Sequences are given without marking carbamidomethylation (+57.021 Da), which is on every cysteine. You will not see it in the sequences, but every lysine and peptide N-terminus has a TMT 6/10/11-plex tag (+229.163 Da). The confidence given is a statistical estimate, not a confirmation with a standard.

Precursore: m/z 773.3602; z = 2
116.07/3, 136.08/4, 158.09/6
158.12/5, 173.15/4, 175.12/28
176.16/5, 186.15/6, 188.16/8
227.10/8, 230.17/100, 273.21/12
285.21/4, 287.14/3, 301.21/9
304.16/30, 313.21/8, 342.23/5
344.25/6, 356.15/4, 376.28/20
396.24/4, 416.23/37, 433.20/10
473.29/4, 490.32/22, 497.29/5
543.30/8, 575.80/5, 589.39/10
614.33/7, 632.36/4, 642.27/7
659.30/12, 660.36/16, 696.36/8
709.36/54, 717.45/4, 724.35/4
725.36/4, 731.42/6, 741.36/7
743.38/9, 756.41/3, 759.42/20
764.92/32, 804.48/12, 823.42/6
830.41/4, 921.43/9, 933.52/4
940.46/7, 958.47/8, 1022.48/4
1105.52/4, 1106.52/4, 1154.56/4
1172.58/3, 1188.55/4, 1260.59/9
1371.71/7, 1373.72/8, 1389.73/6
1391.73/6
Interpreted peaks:
y1 +R	175.12
y2 +E	304.16
y3 +E	433.20
y5 +PE	659.30
y7 +YV	921.43
y8 +T	1022.48
y1-NH3	158.09
y2-NH3	287.14
y5-NH3	642.27
y9-CH4SO	1105.52
b4-CH4SO	724.35
b5-CH4SO	823.42
parent-CH4SO++	741.36
immonium Y	136.08
cleaved tag	230.17
y9-CH4SO 13C	1106.52
Interpretation: M[Oxidation]M[Oxidation]TYVPEEER [99%]
Calculated mass: 1544.7054 Da
Precursor error: +0.3 ppm
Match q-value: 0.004
Protein: Torsin-3A (Tor3a, Q9ER38)
Protein positions: 357-366
Precursor neutral mass: 1544.706 Da
Order taken from the database: M1-M2, Y4-V5, P6-E7

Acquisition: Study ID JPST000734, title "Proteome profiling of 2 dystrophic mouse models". Sample organism: Mus musculus. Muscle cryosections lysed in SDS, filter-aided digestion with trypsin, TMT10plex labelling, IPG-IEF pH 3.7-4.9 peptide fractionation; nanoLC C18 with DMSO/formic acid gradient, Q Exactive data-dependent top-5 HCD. Sample conditions: strain: C57BL/6 background; material: tibialis anterior muscle; health: mixed: healthy and Duchenne muscular dystrophy models; multiplexed genotypes: wild type, mdx, mdx52 (3 mice each); fraction: IEF fraction 36. Enzymatic digestion was performed using trypsin. Instrument and fragmentation method: Q Exactive, HCD.